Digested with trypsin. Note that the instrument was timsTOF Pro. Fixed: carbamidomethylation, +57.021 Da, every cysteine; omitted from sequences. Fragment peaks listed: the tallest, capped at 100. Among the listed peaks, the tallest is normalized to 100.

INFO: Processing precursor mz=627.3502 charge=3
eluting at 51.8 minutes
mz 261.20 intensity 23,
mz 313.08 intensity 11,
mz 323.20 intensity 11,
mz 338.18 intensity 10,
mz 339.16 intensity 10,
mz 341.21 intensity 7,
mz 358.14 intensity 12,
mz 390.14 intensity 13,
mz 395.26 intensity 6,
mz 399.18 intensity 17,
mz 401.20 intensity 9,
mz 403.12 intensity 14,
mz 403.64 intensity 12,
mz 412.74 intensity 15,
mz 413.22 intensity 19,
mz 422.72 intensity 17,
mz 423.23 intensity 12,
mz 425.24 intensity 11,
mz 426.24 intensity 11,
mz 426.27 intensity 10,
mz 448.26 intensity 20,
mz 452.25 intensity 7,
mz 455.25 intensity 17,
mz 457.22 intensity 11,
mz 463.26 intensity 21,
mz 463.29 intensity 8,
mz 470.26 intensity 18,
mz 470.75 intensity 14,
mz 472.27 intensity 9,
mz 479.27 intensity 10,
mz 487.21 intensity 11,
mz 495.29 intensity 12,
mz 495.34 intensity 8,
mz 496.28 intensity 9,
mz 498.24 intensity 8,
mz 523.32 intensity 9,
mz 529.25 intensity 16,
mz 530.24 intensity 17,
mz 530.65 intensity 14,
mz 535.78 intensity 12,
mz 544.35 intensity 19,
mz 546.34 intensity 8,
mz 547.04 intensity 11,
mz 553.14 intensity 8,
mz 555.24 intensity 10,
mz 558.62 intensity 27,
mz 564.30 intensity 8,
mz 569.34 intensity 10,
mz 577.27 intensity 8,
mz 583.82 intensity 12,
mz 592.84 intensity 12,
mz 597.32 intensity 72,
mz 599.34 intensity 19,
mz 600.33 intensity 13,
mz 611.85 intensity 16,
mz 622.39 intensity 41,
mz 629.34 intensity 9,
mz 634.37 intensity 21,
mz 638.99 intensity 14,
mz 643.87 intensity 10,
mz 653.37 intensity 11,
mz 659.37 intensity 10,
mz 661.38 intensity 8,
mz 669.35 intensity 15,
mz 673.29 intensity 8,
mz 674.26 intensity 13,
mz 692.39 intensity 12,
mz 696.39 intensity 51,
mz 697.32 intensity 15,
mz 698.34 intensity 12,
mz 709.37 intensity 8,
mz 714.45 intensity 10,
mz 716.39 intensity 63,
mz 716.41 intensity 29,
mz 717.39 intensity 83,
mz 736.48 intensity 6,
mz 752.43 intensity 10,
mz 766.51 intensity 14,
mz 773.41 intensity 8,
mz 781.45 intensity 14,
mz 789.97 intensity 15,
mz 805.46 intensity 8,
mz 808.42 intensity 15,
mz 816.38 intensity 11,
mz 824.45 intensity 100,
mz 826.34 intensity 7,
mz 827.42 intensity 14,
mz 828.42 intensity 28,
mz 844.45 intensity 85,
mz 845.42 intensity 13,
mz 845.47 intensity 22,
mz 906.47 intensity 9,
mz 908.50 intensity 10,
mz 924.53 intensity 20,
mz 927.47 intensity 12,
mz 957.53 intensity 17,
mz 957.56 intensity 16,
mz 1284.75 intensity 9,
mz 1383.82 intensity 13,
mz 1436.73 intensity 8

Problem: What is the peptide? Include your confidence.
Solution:
1. TAEPVVVQVLQGDNAVLK | very high, 99%

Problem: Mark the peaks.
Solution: 824.45 (b8); 844.45 (y8); 597.32 (b6); 716.39 (y7); 696.39 (b7); 622.39 (int(PVVVQV)); 845.47 (y16-H2O^2); 470.26 (y9-H2O^2); 957.53 (y9); 399.18 (b4); 470.75 (y9-NH3^2); 781.45 (y15-NH3^2); 827.42 (y8-NH3); 358.14 (int(GDNA)); 583.82 (y11-H2O^2); 592.84 (y11^2); 426.27 (int(VVVQ)); 659.37 (y6); 479.27 (y9^2); 523.32 (int(PVVVQ)); 341.21 (int(QVL)); 395.26 (int(PVVV))